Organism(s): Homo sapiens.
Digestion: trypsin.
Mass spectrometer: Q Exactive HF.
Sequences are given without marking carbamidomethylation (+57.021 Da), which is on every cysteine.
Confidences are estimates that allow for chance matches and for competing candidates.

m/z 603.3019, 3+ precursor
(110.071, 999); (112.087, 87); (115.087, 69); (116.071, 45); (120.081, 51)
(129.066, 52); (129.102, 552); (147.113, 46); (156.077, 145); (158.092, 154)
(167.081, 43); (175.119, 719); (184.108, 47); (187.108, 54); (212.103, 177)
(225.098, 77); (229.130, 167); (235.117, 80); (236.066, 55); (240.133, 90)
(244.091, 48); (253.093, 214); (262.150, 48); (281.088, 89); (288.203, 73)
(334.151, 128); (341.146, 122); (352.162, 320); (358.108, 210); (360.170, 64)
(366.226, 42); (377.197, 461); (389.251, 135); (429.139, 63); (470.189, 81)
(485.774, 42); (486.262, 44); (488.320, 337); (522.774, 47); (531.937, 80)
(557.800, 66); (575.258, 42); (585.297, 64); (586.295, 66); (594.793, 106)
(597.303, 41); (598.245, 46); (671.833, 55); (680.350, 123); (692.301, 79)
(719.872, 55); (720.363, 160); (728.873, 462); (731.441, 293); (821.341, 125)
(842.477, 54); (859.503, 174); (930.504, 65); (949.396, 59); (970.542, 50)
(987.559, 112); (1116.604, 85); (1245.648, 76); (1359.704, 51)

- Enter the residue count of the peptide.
  It has 15 residues.

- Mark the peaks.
  y1 (175.12), y2 (288.20), y3 (389.25), y4 (488.32), y6 (731.44), y6^2+ (366.23), y7 (859.50), y8 (987.56), y9 (1116.60), y10 (1245.65), y11^2+ (680.35), y12^2+ (728.87), y13^3+ (531.94), b3 (352.16), b6 (692.30), b7 (821.34), b8 (949.40), y1-NH3 (158.09), y7-NH3 (842.48), y8-NH3 (970.54), y8-NH3^2+ (485.77), y11-NH3^2+ (671.83), y12-H2O^2+ (719.87), y12-NH3^2+ (720.36), b3-H2O (334.15), a2 (187.11), p-H2O^3+ (597.30), internal PN-CO (184.11), internal PN (212.10), internal DH-CO (225.10), internal HP (235.12), internal NE (244.09), internal DH (253.09), internal PNE (341.15), internal PNEE (470.19), internal PNEEQ (598.25), imm. H (110.07), imm. R-NH3 (112.09)

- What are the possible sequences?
  VDHPNEEQQKDVTLR
Certainty: 99%
Runners-up: none